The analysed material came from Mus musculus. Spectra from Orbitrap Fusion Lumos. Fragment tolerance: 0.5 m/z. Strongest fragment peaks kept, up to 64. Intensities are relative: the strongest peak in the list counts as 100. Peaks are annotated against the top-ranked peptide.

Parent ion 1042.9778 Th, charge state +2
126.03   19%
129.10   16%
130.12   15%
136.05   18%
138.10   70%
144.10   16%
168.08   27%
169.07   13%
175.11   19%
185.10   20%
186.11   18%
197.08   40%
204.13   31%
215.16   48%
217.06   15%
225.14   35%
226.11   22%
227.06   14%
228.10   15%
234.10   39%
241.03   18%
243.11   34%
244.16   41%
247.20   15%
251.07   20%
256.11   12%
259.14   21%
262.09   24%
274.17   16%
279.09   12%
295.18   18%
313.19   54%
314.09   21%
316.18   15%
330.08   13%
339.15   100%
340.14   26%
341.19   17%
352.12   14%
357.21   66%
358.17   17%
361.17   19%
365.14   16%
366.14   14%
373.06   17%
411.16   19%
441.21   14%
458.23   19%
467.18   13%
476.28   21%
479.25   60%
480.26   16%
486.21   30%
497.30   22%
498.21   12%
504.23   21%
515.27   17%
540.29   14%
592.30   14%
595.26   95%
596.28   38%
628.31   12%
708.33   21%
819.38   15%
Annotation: 244.16 (y2 +PK); 411.16 (y3 +S[Phospho]); 498.21 (y4 +S); 595.26 (y5 +P); 708.33 (y6 +L); 243.11 (b2 +EL); 357.21 (b3 +N); 504.23 (b4 +F); 819.38 (b7 +VTD); 129.10 (y1-H2O); 313.19 (y3-H3PO4); 497.30 (y5-H3PO4); 225.14 (b2-H2O); 339.15 (b3-H2O); 486.21 (b4-H2O); 215.16 (a2); 476.28 (a4); 358.17 (b3 M+1); 596.28 (y5 M+1)
Best candidate: ELNFVTDSVDQELPSS[Phospho]PK
Confidence: probable
Could also be: -
Modifications: phosphorylation on S16; Molecular formula: C87H138N21O36P; Theoretical neutral mass: 2083.9351 Da; Mass error: +2.9 ppm; Matched intensity: 43%; Backbone bonds with an ion: 9 of 17; Protein: Centrosomal protein of 76 kDa (Cep76, Q0VEJ0); Position in protein: 68-85; Species: Mus musculus; Order taken from the database: E1-L2, V5-D7, S8-E12, P17-K18